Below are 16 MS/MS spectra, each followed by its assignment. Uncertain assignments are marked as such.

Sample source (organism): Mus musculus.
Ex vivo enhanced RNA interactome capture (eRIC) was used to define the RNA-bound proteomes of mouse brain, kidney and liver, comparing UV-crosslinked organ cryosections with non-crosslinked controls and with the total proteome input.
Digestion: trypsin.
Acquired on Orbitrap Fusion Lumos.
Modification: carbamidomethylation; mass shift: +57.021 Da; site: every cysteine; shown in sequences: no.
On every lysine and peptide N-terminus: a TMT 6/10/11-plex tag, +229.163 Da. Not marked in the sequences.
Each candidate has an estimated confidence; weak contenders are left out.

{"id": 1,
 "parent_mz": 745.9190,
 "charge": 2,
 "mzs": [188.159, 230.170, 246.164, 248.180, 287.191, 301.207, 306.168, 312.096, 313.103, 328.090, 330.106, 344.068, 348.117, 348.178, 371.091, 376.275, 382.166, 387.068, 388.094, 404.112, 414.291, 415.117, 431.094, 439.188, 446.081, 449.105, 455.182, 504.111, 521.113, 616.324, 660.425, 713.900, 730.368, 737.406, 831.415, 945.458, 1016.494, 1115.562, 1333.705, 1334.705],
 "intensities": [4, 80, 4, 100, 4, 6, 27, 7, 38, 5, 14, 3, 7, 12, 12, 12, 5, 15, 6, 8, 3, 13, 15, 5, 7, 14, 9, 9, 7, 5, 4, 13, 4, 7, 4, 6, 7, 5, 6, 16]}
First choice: GSQNNTNAVK
Est. probability: 0.90
Fragment ions: whole tag 230.170, b1 287.191, y1 376.275, b4 616.324, y4 660.425, b5 730.368, precursor-NH3++ 737.406, b6 831.415, b7 945.458, b8 1016.494, b9 1115.562

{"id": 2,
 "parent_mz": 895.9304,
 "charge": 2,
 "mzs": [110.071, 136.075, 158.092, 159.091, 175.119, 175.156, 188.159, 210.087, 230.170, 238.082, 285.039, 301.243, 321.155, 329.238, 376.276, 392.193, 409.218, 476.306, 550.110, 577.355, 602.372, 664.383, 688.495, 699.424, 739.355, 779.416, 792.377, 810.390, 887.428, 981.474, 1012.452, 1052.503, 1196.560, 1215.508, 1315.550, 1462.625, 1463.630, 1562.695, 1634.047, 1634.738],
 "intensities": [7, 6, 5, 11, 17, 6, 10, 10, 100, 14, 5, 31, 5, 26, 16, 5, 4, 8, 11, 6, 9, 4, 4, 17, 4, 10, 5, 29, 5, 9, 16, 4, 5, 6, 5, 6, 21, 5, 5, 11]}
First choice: VFTSDSDASGWAYR
Est. probability: 0.99
Fragment ions: imm(Y) 136.075, y1-NH3 158.092, imm(W) 159.091, y1 175.119, whole tag 230.170, a1 301.243, y2-NH3 321.155, b1 329.238, y3-NH3 392.193, y3 409.218, b2 476.306, b3 577.355, b4 664.383, y6 739.355, b5 779.416, y7-H2O 792.377, y7 810.390, precursor-NH3++ 887.428, b7 981.474, y9 1012.452, b8 1052.503, b10 1196.560, y12 1315.550, y13 1462.625

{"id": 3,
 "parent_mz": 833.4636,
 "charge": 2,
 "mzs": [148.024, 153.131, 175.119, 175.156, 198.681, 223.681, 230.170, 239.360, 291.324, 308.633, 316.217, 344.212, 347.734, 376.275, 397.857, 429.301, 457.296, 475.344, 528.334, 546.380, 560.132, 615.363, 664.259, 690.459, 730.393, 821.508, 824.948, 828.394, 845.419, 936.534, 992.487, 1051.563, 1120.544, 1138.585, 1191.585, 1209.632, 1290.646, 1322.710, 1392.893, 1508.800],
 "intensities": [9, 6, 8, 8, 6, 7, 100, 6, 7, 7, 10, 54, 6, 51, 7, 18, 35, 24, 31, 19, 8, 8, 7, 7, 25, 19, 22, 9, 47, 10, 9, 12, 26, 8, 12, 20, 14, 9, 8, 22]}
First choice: NIASDDFQAVK
Est. probability: 0.99
Fragment ions: whole tag 230.170, a1 316.217, b1 344.212, y1 376.275, a2 429.301, b2 457.296, y2 475.344, b3 528.334, y3 546.380, b4 615.363, b5 730.393, y5 821.508, precursor-NH3++ 824.948, b6-NH3 828.394, b6 845.419, y6 936.534, b7 992.487, y7 1051.563, b8 1120.544, y8 1138.585, b9 1191.585, y9 1209.632, b10 1290.646, y10 1322.710

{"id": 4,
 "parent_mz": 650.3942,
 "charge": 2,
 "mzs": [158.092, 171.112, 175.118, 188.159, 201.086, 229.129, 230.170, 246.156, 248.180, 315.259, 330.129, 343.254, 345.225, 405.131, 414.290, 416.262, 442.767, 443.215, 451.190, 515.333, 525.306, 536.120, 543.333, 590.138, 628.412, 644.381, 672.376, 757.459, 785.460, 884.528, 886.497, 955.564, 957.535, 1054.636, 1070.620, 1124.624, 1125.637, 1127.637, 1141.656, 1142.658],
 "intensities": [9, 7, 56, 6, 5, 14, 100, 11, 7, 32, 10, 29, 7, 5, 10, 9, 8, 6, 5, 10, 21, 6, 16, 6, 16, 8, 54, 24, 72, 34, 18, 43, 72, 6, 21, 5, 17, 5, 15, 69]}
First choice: IAEELVAVAR
Est. probability: 0.99
Fragment ions: y1-NH3 158.092, internal-VA 171.112, y1 175.118, internal-AE 201.086, y2-NH3 229.129, whole tag 230.170, y2 246.156, a1 315.259, internal-AEE 330.129, b1 343.254, y3 345.225, b2 414.290, y4 416.262, internal-AEEL 443.215, y5 515.333, b3 543.333, y6 628.412, a4 644.381, b4 672.376, y7 757.459, b5 785.460, b6 884.528, y8 886.497, b7 955.564, y9 957.535, b8 1054.636

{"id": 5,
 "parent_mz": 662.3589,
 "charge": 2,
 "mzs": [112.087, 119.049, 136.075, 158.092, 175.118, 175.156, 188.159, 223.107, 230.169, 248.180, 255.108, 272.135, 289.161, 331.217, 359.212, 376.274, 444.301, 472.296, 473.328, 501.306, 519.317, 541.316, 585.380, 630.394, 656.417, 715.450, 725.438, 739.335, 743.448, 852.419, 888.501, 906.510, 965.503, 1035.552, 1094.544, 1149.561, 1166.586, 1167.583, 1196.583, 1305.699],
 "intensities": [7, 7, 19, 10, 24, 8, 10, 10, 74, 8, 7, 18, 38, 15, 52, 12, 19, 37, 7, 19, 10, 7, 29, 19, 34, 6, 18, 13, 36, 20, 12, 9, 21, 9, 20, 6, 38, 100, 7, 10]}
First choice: ELLASYENR
Est. probability: 0.99
Fragment ions: imm(R-NH3) 112.087, imm(Y) 136.075, y1-NH3 158.092, y1 175.118, whole tag 230.169, y2-NH3 272.135, y2 289.161, a1 331.217, b1 359.212, a2 444.301, b2 472.296, b3 585.380, b4 656.417, a5 715.450, b5-H2O 725.438, y6 739.335, b5 743.448, y7 852.419, b6-H2O 888.501, b6 906.510, y8 965.503, b7 1035.552

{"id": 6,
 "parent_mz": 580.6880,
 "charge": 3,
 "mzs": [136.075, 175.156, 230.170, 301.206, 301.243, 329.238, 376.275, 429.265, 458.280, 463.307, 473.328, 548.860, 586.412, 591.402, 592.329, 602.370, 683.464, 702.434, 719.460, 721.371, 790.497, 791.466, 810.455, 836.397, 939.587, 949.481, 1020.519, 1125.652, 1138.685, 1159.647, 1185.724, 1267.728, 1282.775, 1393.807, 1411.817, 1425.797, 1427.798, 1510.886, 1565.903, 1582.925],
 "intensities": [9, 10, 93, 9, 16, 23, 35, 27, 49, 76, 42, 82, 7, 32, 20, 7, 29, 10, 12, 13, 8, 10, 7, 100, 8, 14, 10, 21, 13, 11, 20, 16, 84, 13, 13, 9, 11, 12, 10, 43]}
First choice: VEPPKEEPK
Est. probability: 0.99
Fragment ions: whole tag 230.170, a1 301.243, b1 329.238, y1 376.275, b2 458.280, y2 473.328, y3 602.370, internal-PPKEE 810.455, b6 1138.685, y6 1185.724, b7 1267.728, y7 1282.775, y8-H2O 1393.807, y8 1411.817

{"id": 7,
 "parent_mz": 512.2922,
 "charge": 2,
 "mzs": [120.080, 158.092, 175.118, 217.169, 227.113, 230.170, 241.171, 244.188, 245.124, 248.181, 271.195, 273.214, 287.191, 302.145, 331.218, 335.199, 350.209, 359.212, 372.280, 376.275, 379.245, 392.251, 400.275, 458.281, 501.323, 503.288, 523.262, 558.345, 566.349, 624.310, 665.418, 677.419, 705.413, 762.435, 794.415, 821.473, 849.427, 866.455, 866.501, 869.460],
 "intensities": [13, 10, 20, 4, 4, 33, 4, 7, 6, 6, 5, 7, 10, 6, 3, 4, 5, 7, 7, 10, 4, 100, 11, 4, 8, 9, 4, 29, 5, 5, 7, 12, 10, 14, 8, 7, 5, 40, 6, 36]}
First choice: GLTGFGSR
Est. probability: 0.99
Fragment ions: imm(F) 120.080, y1-NH3 158.092, y1 175.118, whole tag 230.170, y2-NH3 245.124, b1 287.191, y3-NH3 302.145, a2 372.280, b2 400.275, b3 501.323, precursor-H2O++ 503.288, y5 523.262, b4 558.345, y6 624.310, a5 677.419, b5 705.413, b6 762.435

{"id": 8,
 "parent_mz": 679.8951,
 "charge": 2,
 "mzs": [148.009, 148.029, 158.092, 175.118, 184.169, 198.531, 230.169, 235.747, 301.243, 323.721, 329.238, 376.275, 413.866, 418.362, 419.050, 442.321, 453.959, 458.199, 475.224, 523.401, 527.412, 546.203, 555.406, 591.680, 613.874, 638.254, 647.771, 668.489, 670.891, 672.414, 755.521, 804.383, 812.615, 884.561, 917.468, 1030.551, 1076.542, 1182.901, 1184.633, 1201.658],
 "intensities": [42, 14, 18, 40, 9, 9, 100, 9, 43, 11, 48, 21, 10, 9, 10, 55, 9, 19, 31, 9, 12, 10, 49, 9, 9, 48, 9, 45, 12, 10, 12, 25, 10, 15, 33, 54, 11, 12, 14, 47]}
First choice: VLLLSENGER
Est. probability: 0.99
Fragment ions: y1-NH3 158.092, y1 175.118, whole tag 230.169, a1 301.243, b1 329.238, b2 442.321, y4-NH3 458.199, y4 475.224, a3 527.412, b3 555.406, b4 668.489, precursor-H2O++ 670.891, b5 755.521, y7 804.383, b6 884.561, y8 917.468, y9 1030.551

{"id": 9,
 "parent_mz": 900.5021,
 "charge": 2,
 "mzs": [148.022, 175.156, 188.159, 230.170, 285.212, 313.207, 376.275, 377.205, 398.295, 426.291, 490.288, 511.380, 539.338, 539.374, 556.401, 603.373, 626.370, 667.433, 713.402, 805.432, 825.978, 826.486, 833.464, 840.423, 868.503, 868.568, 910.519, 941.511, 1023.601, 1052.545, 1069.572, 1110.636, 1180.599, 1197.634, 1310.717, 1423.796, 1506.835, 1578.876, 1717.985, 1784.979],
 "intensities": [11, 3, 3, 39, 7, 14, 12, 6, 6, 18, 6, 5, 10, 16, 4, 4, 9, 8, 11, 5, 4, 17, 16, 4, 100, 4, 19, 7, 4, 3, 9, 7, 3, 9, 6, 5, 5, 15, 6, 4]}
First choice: M(ox)LLQQDLSSYK
Est. probability: 0.99
Fragment ions: whole tag 230.170, y1 376.275, b1 377.205, b2-CH4SO 426.291, b2 490.288, y2 539.338, b3-CH4SO 539.374, b3 603.373, y3 626.370, b4-CH4SO 667.433, y4 713.402, y5 826.486, precursor-CH4SO++ 868.503, b6-CH4SO 910.519, y6 941.511, b7-CH4SO 1023.601, y7-NH3 1052.545, y7 1069.572, b8-CH4SO 1110.636, y8-NH3 1180.599, y8 1197.634, y9 1310.717, y10 1423.796

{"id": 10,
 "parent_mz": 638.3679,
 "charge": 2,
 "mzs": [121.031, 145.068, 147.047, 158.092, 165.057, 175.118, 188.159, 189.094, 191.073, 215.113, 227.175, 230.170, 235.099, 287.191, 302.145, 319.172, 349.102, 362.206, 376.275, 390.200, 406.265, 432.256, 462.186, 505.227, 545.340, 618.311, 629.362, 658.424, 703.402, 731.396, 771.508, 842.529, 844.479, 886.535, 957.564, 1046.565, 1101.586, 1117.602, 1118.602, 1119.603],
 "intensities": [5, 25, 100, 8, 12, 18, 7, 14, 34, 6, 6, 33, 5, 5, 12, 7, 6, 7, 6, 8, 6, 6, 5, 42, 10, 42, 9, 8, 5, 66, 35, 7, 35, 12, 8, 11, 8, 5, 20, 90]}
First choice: CDIIIISGR
Est. probability: 0.99
Fragment ions: y1-NH3 158.092, y1 175.118, y2-NH3 215.113, internal-II 227.175, whole tag 230.170, y3-NH3 302.145, y3 319.172, a1 362.206, b1 390.200, y4 432.256, b2 505.227, y5 545.340, b3 618.311, precursor-H2O++ 629.362, y6 658.424, a4 703.402, b4 731.396, y7 771.508, b5 844.479, y8 886.535, b6 957.564

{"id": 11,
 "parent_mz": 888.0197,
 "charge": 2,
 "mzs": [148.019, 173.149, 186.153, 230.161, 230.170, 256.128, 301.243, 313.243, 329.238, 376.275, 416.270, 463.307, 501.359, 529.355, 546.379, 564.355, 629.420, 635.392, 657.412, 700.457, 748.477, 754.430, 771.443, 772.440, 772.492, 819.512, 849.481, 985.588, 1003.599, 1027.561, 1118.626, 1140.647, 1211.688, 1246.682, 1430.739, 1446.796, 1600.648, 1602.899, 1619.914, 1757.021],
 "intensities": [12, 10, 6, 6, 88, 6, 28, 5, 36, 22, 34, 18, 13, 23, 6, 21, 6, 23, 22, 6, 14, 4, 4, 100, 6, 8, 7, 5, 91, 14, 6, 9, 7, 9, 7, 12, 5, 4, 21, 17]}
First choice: VSLQDPSALATSK
Est. probability: 0.99
Fragment ions: whole tag 230.170, internal-PSA 256.128, a1 301.243, b1 329.238, y1 376.275, b2 416.270, y2 463.307, a3 501.359, b3 529.355, y3 564.355, a4 629.420, y4 635.392, b4 657.412, y5 748.477, b5-H2O 754.430, b5 772.440, y6 819.512, y8-H2O 985.588, y8 1003.599, b8 1027.561, y9 1118.626, b9 1140.647, b10 1211.688, y10 1246.682, y12 1446.796

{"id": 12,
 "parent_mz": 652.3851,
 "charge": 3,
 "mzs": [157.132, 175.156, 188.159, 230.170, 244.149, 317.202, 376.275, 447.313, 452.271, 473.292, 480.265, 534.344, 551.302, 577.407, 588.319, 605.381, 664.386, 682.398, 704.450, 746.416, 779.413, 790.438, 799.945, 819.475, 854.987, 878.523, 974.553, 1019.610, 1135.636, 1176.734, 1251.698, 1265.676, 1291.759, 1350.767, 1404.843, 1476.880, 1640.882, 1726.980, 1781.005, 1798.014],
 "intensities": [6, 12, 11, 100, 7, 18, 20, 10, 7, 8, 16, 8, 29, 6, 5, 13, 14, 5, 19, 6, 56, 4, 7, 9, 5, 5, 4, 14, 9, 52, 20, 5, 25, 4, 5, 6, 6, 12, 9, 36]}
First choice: SYALDKDVASAK
Est. probability: 0.99
Fragment ions: whole tag 230.170, b1 317.202, y1 376.275, y2 447.313, a2 452.271, internal-DK 473.292, b2 480.265, y3 534.344, b3 551.302, internal-DKD 588.319, y4 605.381, b4 664.386, y5 704.450, b5 779.413, b11++ 790.438, y6 819.475, y7 1176.734, b7 1251.698, y8 1291.759, b8 1350.767, y9 1404.843

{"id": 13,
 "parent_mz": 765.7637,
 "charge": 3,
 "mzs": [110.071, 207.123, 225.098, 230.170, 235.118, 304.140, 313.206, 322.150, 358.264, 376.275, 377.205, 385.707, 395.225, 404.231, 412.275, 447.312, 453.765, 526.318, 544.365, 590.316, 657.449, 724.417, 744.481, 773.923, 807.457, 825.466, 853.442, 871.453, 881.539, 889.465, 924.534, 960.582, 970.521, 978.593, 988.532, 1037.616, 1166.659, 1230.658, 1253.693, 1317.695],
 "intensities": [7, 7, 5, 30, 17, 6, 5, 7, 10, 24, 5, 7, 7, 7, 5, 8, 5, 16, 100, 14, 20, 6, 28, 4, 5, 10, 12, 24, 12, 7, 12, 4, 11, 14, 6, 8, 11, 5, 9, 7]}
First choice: M(ox)VNPTTVLESPHSLPAK
Est. probability: 0.99
Fragment ions: imm(H) 110.071, internal-PH-CO 207.123, internal-HS 225.098, whole tag 230.170, internal-PH 235.118, internal-SPH-H2O 304.140, internal-SPH 322.150, y1-H2O 358.264, y1 376.275, b1 377.205, b2-CH4SO 412.275, y2 447.312, b3-CH4SO 526.318, y3 544.365, b3 590.316, y4 657.449, b5-CH4SO 724.417, y5 744.481, b6-CH4SO 825.466, b6-H2O 871.453, y6 881.539, b6 889.465, b7-CH4SO 924.534, y7-H2O 960.582, b7-H2O 970.521, y7 978.593, b7 988.532, b8-CH4SO 1037.616, b9-CH4SO 1166.659, b9 1230.658, b10-CH4SO 1253.693, b10 1317.695

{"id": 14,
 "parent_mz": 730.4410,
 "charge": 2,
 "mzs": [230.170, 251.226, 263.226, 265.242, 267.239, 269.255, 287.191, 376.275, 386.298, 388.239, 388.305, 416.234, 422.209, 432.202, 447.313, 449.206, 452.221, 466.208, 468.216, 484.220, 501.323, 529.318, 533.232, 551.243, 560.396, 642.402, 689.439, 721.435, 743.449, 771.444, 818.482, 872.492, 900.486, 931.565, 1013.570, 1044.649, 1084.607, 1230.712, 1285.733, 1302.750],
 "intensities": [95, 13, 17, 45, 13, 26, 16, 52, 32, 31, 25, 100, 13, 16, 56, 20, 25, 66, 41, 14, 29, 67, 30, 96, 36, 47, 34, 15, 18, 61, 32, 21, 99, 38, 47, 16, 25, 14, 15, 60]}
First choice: GEILEEIAK
Est. probability: 0.99
Fragment ions: whole tag 230.170, b1 287.191, y1 376.275, a2 388.239, b2 416.234, y2 447.313, a3 501.323, b3 529.318, y3 560.396, b4 642.402, y4 689.439, precursor-H2O++ 721.435, a5 743.449, b5 771.444, y5 818.482, a6 872.492, b6 900.486, y6 931.565, b7 1013.570, y7 1044.649, b8 1084.607

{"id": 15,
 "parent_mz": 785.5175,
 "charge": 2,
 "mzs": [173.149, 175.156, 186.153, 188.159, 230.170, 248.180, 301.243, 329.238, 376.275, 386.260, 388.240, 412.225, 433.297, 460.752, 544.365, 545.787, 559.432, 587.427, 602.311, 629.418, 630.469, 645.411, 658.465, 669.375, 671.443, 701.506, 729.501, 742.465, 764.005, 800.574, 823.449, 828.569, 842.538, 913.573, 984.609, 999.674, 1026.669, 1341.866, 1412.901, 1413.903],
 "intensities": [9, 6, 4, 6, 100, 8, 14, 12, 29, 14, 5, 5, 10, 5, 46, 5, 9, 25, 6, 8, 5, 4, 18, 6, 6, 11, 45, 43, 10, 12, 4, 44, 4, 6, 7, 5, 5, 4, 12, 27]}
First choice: KAAVPTPAK
Est. probability: 0.99
Fragment ions: whole tag 230.170, y1 376.275, y3 544.365, a1 559.432, b1 587.427, a2 630.469, y4 645.411, b2 658.465, a3 701.506, b3 729.501, y5 742.465, a4 800.574, b4 828.569, b6 1026.669

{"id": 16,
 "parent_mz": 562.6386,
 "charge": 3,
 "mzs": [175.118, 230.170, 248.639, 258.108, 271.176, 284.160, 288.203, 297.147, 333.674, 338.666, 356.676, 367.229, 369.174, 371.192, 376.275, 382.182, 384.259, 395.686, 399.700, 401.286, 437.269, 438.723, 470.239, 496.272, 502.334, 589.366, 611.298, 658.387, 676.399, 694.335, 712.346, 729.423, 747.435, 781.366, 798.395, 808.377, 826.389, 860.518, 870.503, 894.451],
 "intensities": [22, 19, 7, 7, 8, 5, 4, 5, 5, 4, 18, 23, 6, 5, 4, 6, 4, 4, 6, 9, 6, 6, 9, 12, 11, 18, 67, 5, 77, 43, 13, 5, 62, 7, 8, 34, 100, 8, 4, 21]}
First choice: HEDTNLASSTLLR
Est. probability: 0.50
Lower-ranked matches: HEDTNLASSTILR (prob. 0.50)
I/L variants: identical fragment masses.
Fragment ions (top candidate): y1 175.118, whole tag 230.170, b2++ 248.639, y2-NH3 271.176, y2 288.203, b3-H2O++ 297.147, b4++ 356.676, b1 367.229, y3-NH3 384.259, y3 401.286, b6++ 470.239, b2 496.272, y4 502.334, y5 589.366, b3 611.298, y6-H2O 658.387, y6 676.399, b4-H2O 694.335, b4 712.346, y7-H2O 729.423, y7 747.435, a5 798.395, b5-H2O 808.377, b5 826.389, y8 860.518